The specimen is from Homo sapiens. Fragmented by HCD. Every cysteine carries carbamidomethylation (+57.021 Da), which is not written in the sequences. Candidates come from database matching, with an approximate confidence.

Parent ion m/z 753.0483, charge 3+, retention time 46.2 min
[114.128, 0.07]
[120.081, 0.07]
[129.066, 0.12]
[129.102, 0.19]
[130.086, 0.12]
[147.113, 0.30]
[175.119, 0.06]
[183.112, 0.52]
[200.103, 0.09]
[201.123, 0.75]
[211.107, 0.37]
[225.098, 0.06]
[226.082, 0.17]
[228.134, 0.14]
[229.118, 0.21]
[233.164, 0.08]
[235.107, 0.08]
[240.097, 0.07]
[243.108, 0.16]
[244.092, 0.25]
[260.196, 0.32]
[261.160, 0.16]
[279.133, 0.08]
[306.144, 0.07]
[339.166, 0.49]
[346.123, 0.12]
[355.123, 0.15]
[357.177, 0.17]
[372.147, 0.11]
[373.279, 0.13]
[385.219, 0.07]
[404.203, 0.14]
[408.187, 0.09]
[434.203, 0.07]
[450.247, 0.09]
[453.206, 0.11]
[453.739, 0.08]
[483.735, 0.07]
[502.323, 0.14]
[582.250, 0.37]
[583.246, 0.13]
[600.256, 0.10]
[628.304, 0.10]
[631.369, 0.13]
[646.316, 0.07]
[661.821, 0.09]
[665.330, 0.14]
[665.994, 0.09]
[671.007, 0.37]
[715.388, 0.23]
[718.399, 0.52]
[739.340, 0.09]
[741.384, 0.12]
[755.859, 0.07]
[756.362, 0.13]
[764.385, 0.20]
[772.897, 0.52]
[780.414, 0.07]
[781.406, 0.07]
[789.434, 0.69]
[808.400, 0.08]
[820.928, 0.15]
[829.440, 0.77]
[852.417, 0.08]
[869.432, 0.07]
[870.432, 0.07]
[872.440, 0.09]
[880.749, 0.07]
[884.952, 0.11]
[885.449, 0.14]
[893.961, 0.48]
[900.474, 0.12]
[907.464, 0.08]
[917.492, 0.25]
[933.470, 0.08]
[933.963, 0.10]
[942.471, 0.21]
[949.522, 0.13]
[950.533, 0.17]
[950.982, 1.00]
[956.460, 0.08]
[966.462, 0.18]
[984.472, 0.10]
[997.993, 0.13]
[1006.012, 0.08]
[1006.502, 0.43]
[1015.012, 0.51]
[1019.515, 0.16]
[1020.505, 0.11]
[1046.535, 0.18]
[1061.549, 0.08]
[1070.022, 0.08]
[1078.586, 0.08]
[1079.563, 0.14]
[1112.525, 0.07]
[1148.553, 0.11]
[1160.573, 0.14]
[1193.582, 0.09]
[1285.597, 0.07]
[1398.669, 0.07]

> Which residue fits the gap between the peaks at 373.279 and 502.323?
The separation is 129.044, consistent with glutamate (E) at residue mass 129.043.

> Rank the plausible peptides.
EVQNEIDRLNEQASEEILK (near certain, 99%)

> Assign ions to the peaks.
147.113 y1+ | 260.196 y2+ | 373.279 y3+ | 502.323 y4+ | 631.369 y5+ | 718.399 y6+ | 789.434 y7+ | 917.492 y8+ | 1046.535 y9+ | 1160.573 y10+ | 715.388 y12++ | 772.897 y13++ | 829.440 y14++ | 893.961 y15++ | 950.982 y16++ | 1015.012 y17++ | 229.118 b2+ | 357.177 b3+ | 600.256 b5+ | 984.472 b8+ | 129.102 y1-H2O+ | 130.086 y1-NH3+ | 900.474 y8-NH3+ | 450.247 y8-H2O++ | 764.385 y13-NH3++ | 820.928 y14-NH3++ | 884.952 y15-H2O++ | 885.449 y15-NH3++ | 942.471 y16-NH3++ | 1006.012 y17-H2O++ | 1006.502 y17-NH3++ | 211.107 b2-H2O+ | 339.166 b3-H2O+ | 453.206 b4-H2O+ | 582.250 b5-H2O+ | 966.462 b8-H2O+ | 483.735 b8-H2O++ | 1193.582 b10-H2O+ | 661.821 b11-H2O++ | 201.123 a2+ | 200.103 internal-QA | 226.082 internal-NE-H2O | 228.134 internal-VQ | 243.108 internal-QN | 244.092 internal-NE | 346.123 internal-SEE | 385.219 internal-IDR

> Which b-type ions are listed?
b2, b3, b5 and b8.

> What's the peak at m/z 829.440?
The signal at m/z 829.440 is annotated y14++: the last 14 residues (IDRLNEQASEEILK), charge 2+.

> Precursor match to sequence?
The theoretical m/z is 753.0484, which gives an error of -0.1 ppm.

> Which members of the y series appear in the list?
y1, y2, y3, y4, y5, y6, y7, y8, y9, y10, y12, y13, y14, y15, y16 and y17.